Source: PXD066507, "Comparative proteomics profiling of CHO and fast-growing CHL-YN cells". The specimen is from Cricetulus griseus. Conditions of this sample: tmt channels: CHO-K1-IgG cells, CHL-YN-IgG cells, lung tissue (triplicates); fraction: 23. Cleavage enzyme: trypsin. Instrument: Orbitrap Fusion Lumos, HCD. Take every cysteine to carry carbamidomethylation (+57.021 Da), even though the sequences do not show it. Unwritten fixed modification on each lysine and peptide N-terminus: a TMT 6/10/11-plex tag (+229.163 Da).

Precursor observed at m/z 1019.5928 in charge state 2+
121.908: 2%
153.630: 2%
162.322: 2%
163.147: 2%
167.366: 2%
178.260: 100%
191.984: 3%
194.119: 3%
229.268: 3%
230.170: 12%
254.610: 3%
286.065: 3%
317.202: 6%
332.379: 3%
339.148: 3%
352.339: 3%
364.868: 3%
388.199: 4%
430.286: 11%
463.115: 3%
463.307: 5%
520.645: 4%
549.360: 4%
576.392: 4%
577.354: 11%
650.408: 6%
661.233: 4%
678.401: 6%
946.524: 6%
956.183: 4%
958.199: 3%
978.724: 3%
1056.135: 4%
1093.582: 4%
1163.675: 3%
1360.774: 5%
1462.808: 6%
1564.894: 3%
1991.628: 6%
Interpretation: SLFTPGNFINAALSK, 0.99
Modified residues: only the fixed ones
Calculated monoisotopic mass: 2037.1665 Da
Precursor error: +2.3 ppm
Explained intensity: 30%
Backbone bonds with an ion: 8 of 14
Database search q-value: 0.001
Organism: Cricetulus griseus
Peak labels: 463.31 -> y2 +SK; 576.39 -> y3 +L; 1360.77 -> y11; 317.20 -> b1 +S; 430.29 -> b2 +L; 577.35 -> b3 +F; 678.40 -> b4 +T; 946.52 -> b7 +PGN; 1093.58 -> b8 +F; 549.36 -> a3; 650.41 -> a4; 230.17 -> intact tag